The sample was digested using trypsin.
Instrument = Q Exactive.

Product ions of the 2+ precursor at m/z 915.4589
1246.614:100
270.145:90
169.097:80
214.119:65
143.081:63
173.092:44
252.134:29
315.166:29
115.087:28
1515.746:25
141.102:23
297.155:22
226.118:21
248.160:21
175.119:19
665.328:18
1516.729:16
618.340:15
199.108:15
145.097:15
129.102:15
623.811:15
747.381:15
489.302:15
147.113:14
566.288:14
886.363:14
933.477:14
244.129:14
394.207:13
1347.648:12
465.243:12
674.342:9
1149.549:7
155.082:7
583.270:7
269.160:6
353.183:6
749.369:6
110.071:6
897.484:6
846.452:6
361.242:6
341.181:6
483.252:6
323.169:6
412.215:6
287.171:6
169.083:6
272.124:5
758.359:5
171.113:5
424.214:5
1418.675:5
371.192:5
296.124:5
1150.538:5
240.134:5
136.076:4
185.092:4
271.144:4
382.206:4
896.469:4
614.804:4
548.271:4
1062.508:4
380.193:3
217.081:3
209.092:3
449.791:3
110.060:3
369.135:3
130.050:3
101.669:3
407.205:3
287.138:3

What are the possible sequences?
AAATPATPSESVEEQITK (confidence 0.99)

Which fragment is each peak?
mz,ion
115.09,a2
129.10,y1-18
141.10,int(PA-28)
143.08,b2
145.10,int(AT-28)
147.11,y1
155.08,int(AT-18)
169.10,int(PA)
171.11,int(TP-28)
173.09,int(AT)
185.09,int(PS)
199.11,int(TP)
214.12,b3
217.08,int(SE)
226.12,int(AAT-18)
244.13,int(AAT)
248.16,y2
252.13,int(ATP-18)
270.15,int(ATP)
287.17,a4
297.16,b4-18
315.17,b4
341.18,int(AATP)
353.18,int(EQI-18)
361.24,y3
371.19,int(EQI)
394.21,b5-18
412.22,b5
465.24,b6-18
483.25,b6
489.30,y4
566.29,b7-18
583.27,int(PATPSE)
614.80,y11-18^2+
618.34,y5
623.81,y11^2+
665.33,y12-18^2+
674.34,y12^2+
747.38,y6
749.37,y14-18^2+
846.45,y7
933.48,y8
1062.51,y9
1149.55,y10
1246.61,y11
1347.65,y12
1418.68,y13
1515.75,y14